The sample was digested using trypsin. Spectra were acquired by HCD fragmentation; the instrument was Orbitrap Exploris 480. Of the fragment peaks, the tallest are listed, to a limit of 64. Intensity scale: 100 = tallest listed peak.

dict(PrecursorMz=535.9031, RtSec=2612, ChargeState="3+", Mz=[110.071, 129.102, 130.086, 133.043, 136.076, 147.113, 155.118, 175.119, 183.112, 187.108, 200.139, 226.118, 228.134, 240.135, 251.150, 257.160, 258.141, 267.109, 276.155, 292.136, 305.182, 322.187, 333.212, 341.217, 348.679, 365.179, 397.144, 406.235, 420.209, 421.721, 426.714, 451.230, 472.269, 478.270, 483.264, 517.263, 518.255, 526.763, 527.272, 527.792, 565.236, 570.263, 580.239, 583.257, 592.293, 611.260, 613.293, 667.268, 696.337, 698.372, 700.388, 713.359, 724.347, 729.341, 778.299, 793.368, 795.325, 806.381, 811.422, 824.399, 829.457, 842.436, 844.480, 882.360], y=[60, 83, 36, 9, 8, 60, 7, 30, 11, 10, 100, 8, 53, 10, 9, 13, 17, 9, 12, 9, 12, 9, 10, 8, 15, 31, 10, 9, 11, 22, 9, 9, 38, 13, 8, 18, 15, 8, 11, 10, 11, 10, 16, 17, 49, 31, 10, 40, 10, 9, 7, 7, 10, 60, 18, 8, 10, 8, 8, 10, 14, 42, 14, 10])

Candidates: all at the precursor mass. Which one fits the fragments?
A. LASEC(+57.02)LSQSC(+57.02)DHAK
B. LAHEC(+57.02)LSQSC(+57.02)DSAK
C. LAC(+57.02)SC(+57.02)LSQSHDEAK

Candidate B: LAHEC(+57.02)LSQSC(+57.02)DSAK.

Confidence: 99%
Peak assignments:
Imm-H	110.071
y1-H2O	129.102
y1-NH3	130.086
Imm-C(cam)	133.043
y1	147.113
y2-H2O	200.139
b4^2	226.118
y3	305.182
b3	322.187
y4	420.209
b4	451.230
y5	580.239
b5	611.260
y6	667.268
b6	724.347
y7-NH3	778.299
b7-H2O	793.368
y7	795.325
y8	882.360
Further peaks fit a co-eluting peptide: NIIHGSDSVK [z=2] - b2 228.134, y3 333.212, b3 341.217, y6 592.293, y8 842.436